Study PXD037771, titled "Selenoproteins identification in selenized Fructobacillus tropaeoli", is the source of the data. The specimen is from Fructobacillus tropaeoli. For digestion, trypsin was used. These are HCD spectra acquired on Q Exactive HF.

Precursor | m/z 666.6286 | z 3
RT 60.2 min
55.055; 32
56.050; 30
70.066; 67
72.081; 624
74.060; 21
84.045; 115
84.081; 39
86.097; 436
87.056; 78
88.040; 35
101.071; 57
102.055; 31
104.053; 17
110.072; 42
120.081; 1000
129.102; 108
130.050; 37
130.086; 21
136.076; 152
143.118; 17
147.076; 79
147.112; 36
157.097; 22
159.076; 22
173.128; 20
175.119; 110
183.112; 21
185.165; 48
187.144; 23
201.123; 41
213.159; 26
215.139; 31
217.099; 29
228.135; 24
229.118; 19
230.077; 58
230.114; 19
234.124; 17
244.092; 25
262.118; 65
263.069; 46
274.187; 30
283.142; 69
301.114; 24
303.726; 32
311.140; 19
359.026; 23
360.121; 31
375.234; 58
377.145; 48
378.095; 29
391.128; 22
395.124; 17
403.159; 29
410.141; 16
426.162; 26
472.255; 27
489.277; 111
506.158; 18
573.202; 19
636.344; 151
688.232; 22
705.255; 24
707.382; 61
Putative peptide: YFDM(+15.99)DQVFNDAFNTVR - almost certain, 99%
Modified residues: oxidation on M4
Molecular formula: C89H124N22O29S
Precursor error: +0.7 ppm
Cleavages seen: 10 of 15
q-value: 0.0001
Precursor neutral mass: 1996.864 Da
Residues the ladder does not order: Y1-F2, Q6-D10
Assigned peaks: 120.08 immonium F, 72.08 immonium V, 136.08 immonium Y, 636.34 y5, 84.05 immonium Q-NH3, 489.28 y4, 175.12 y1, 87.06 immonium N, 283.14 a2, 262.12 internal FN, 707.38 y6, 230.08 internal ND, 375.23 y3, 101.07 immonium Q, 377.15 internal FND, 263.07 internal DM(+15.99), 201.12 internal TV, 88.04 immonium D, 274.19 y2, 378.10 internal DM(+15.99)D, 472.26 y4-NH3, 426.16 b3, 244.09 internal DQ, 301.11 internal NDA, 228.14 internal QV, 391.13 internal M(+15.99)DQ, 688.23 b5, 183.11 internal TV-H2O, 74.06 immonium T, 173.13 internal TV-CO, 573.20 b4, 311.14 b2, 506.16 internal DM(+15.99)DQ, 104.05 immonium M, 234.12 internal FN-CO, 410.14 internal FDM(+15.99)